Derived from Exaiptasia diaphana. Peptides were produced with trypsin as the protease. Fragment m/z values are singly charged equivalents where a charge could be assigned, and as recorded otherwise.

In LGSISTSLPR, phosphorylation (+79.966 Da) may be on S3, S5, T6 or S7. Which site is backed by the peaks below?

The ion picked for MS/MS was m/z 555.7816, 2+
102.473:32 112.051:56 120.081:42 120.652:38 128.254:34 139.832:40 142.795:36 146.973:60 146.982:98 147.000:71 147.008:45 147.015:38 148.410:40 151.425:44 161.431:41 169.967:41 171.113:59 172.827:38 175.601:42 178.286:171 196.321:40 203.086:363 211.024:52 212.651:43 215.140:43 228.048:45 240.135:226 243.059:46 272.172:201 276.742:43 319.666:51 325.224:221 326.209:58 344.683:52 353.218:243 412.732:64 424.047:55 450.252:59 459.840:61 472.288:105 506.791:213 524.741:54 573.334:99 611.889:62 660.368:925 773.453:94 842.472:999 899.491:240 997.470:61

The site is S3, and the peptide is written LGS[Phospho]ISTSLPR. Compatible with y6 at 660.368 and y7 at 773.453: S3. Not compatible: S5. Ion evidence (y5 at 573.334, y6 at 660.368 and y7 at 773.453) fits S3, not T6. Compatible with y4 at 472.288, y5 at 573.334 and y6 at 660.368: S3. Not compatible: S7.

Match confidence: 99%
Fragment assignments: y2 = 272.172; y4 = 472.288; y5 = 573.334; y6 = 660.368; y7 = 773.453; y9 = 997.470; b2 = 171.113; y8-H3PO4 = 842.472; y9-H3PO4 = 899.491; y9-H3PO4++ = 450.252; b3-H3PO4 = 240.135; b4-H3PO4 = 353.218; p-H3PO4++ = 506.791